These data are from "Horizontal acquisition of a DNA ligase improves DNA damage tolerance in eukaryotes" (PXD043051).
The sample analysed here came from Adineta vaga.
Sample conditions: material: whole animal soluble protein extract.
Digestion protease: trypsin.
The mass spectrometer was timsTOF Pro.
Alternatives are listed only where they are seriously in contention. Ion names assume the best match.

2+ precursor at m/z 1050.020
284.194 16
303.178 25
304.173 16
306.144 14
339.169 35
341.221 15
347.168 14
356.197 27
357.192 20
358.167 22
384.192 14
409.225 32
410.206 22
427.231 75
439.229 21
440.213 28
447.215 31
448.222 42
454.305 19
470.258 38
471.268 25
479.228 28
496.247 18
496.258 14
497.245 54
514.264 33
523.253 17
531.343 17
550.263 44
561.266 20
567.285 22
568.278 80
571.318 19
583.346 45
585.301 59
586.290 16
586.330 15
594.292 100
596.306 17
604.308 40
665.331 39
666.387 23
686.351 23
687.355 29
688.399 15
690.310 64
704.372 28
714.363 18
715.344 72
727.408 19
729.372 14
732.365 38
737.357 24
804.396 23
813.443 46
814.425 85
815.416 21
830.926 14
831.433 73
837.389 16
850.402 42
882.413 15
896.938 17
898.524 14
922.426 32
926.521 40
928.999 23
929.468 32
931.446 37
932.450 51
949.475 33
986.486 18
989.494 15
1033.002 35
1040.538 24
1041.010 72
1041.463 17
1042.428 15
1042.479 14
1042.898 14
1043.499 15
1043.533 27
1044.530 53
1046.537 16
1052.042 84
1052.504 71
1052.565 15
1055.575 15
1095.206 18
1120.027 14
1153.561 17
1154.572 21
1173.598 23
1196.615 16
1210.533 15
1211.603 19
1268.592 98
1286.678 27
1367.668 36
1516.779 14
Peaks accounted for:
| m/z | ion |
|---|---|
| 306.144 | internal-SAF |
| 339.169 | b(3)-NH3 |
| 356.197 | b(3) |
| 409.225 | b(4)-H2O |
| 410.206 | b(4)-NH3 |
| 427.231 | b(4) |
| 447.215 | y(4) |
| 496.247 | b(5)-H2O |
| 497.245 | b(5)-NH3 |
| 514.264 | b(5) |
| 567.285 | b(6)-H2O |
| 568.278 | b(6)-NH3 |
| 585.301 | b(6) |
| 594.292 | y(5) |
| 665.331 | y(6) |
| 704.372 | a(7) |
| 714.363 | b(7)-H2O |
| 715.344 | b(7)-NH3 |
| 732.365 | b(7) |
| 814.425 | b(8)-NH3 |
| 831.433 | b(8) |
| 850.402 | y(8) |
| 931.446 | y(9)-H2O |
| 932.450 | y(9)-NH3 |
| 949.475 | y(9) |
| 1041.010 | prec-H2O^2 |
| 1153.561 | y(11) |
| 1154.572 | y(11)+i |
| 1268.592 | y(12) |
| 1367.668 | y(13) |
Best match: QNLASAFVN(+0.98)GFVNAAFGQDK
Confidence in the match: 0.99
Mods: deamidation on N9; Matched intensity: 44%; Bonds covered: 12 of 19; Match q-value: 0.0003; Measured neutral mass: 2098.025 Da